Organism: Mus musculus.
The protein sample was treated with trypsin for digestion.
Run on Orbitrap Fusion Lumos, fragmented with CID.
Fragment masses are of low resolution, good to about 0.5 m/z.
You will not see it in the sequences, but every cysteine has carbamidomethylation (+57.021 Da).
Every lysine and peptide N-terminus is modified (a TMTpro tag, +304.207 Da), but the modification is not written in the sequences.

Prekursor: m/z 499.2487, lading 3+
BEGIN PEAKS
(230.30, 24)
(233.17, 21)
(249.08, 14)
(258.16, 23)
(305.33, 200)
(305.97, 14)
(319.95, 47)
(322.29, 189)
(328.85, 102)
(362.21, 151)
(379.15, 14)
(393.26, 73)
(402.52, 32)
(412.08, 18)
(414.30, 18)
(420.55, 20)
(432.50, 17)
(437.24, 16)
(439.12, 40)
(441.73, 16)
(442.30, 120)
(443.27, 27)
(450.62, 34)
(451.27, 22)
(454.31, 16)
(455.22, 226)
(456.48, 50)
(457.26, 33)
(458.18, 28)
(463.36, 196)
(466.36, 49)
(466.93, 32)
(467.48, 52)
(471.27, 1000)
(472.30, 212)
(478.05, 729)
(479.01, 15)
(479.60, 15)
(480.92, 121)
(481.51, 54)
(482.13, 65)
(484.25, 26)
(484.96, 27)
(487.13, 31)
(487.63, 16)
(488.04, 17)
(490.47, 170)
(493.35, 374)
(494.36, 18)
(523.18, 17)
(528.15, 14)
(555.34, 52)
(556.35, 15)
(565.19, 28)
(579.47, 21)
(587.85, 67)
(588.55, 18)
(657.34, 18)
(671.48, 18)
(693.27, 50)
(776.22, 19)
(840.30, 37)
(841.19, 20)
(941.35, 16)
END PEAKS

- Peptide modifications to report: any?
  Yes, this peptide has oxidation on M4 and oxidation on M8.

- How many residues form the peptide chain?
  The peptide is 9 residues long.

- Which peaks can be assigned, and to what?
  y2 at 322.29 | b3^2 at 328.85 | b1 at 442.30 | b1 iso1 at 443.27 | y3 at 451.27 | b5^2 at 466.36 | y7^2 at 471.27 | precursor-H2O^3 at 493.35 | b2 at 555.34 | b2 iso1 at 556.35 | y4 at 565.19 | b7^2 at 587.85 | y5 at 693.27 | y6 at 840.30 | y6 iso1 at 841.19 | y7 at 941.35

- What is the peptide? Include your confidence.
  HLTM[Oxidation]QNEM[Oxidation]R [firm, 98%]

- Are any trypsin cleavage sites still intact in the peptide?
  Count: 0.

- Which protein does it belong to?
  Plasminogen receptor (KT) (Plgrkt, Q9D3P8), residues 31 to 39.